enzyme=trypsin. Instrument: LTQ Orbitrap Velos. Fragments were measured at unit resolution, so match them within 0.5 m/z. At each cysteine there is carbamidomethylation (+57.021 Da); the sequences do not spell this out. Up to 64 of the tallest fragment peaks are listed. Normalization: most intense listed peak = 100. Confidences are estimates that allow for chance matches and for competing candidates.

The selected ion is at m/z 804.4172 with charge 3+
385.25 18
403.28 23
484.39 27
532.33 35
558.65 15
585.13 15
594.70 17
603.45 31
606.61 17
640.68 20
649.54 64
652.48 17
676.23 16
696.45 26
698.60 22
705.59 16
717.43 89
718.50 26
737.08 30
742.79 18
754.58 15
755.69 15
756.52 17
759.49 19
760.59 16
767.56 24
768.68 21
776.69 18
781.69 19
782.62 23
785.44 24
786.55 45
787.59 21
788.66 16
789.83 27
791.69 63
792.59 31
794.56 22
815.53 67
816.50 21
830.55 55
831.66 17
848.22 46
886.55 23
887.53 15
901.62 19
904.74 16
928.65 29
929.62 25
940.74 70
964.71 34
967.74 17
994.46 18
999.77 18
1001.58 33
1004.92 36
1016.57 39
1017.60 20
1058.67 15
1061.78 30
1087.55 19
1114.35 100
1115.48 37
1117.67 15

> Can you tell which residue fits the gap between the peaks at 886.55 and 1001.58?
The separation is 115.03, consistent with aspartate (D) at residue mass 115.03.

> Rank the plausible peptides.
LLEQPAYADLPIADALNAELDR
Estimated confidence: confident, 99%

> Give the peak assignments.
717.43 is y6, 940.74 is b18^2, 815.53 is b7, 649.54 is y12^2, 791.69 is b15^2, 830.55 is y7, 848.22 is b16^2, 1016.57 is y9, 1004.92 is b19^2, 532.33 is y4, 964.71 is y18^2, 1001.58 is b9, 603.45 is y5, 1061.78 is b20^2, 484.39 is b4, 718.50 is y6 iso1, 403.28 is y3, 782.62 is b15-18^2, 886.55 is b8, 698.60 is b13^2, 816.50 is b7 iso1, 1017.60 is y9 iso1, 1087.55 is y10, 901.62 is y8, 385.25 is y3-18, 652.48 is b6, 606.61 is b11^2, 831.66 is y7 iso1, 887.53 is b8 iso1

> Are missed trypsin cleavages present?
None were missed.

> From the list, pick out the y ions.
y3, y4, y5, y6, y7, y8, y9, y10, y12 and y18.

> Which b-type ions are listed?
b4, b6, b7, b8, b9, b11, b13, b15, b16, b18, b19 and b20.

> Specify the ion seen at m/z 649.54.
The signal at m/z 649.54 corresponds to y12^2, namely the last 12 residues (PIADALNAELDR), charge 2+.